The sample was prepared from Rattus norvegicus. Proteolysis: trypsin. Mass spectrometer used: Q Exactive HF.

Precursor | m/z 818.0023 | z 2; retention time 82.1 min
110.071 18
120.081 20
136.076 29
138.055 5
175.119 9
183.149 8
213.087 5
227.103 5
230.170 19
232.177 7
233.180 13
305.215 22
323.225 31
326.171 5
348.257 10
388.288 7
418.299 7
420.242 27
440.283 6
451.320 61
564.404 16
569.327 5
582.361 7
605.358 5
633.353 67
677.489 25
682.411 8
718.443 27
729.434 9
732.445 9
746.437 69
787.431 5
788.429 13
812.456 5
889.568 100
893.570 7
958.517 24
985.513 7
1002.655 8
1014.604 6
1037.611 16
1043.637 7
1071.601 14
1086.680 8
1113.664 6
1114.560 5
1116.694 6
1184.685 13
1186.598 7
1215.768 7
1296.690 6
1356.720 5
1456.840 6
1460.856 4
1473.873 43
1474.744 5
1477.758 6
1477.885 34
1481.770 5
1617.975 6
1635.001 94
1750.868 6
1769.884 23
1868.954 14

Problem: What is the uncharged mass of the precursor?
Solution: Evaluating 2 × (m/z − 1.00728) gives 1633.990 Da.

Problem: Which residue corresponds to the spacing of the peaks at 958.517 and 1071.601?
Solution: Gap: 113.084 | Match: leucine or isoleucine (L/I) | Residue mass: 113.084

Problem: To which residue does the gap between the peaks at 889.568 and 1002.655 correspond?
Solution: Subtraction gives 113.087, which matches the residue mass of leucine or isoleucine (L/I) (113.084).

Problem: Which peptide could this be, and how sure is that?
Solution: (+304.21)-DVNIPDLIK(+304.21), 0.99

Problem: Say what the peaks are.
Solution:
int(PD): 213.087
whole tag: 305.215
int(IPD): 326.171
b1+: 420.242
y1+: 451.320
y2+: 564.404
a3+: 605.358
b3+: 633.353
y3+: 677.489
a4+: 718.443
b4+: 746.437
y5+: 889.568
b6+: 958.517
y6+: 1002.655
b7+: 1071.601
y7+: 1116.694
b8+: 1184.685
y8+: 1215.768
prec+: 1635.001

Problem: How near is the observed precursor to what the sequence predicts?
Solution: We calculate m/z 818.0023, so the error is 0.0 ppm.

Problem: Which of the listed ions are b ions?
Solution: b1, b3, b4, b6, b7 and b8.